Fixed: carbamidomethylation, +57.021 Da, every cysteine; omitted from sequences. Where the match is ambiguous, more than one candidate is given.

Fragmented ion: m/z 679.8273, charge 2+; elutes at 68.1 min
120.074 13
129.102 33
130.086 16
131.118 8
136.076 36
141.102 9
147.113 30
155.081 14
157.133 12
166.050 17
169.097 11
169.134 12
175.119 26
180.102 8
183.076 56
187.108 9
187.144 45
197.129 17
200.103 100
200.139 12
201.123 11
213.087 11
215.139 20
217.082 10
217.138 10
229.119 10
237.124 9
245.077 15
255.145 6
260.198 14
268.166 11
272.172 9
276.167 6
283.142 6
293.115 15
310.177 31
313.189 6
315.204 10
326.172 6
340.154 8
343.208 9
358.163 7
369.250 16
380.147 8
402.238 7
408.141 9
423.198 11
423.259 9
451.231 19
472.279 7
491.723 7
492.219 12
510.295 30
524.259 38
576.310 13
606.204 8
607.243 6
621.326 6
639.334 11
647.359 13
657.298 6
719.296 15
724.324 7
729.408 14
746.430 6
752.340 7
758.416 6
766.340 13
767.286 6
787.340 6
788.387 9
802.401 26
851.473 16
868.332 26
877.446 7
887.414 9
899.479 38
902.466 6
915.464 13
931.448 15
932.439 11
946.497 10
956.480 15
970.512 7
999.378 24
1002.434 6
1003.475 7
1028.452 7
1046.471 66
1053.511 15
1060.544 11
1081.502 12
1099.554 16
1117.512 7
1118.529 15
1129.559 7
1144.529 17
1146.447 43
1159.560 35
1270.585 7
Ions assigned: y1 at 147.113; y2 at 310.177; y3 at 423.259; y4 at 510.295; y5 at 639.334; y6 at 802.401; y7 at 931.448; y8 at 1046.471; y9 at 1159.560; b2 at 200.103; b3 at 313.189; y1-H2O at 129.102; y1-NH3 at 130.086; y5-H2O at 621.326; y8-H2O at 1028.452; y10-NH3 at 1270.585; b2-NH3 at 183.076; int(IDE-H2O) at 340.154; int(IDE) at 358.163; int(YES) at 380.147; int(DEY) at 408.141; imm Y at 136.076
Sequence: AQIDEYESLYK (confidence 99%)
Modifications: none; Elemental formula: C61H91N13O22; Mass error: -0.1 ppm; Backbone bonds with an ion: 9 of 10; Source protein: Uncharacterized protein (g.22145, A0A1B6GCI3); Location: 1241-1251; Measured neutral mass: 1357.640 Da
Probably co-isolated: TIFMTCGEMDR [z=2] - y1 at 175.119; b2 at 215.139; y6 at 767.286; y7 at 868.332; y8 at 999.378; y9 at 1146.447

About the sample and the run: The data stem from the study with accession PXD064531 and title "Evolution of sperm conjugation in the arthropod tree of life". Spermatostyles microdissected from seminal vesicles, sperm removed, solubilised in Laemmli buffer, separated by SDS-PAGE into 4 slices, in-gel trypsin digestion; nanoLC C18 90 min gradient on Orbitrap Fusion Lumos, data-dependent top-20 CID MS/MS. The sample: organism: Cuerna striata; material: spermatostyles (pooled from several males); extract: SDS-PAGE gel slice, in-gel tryptic digest; fraction: gel slice 2. Cleaved with trypsin. Mass spectrometer: Orbitrap Fusion Lumos.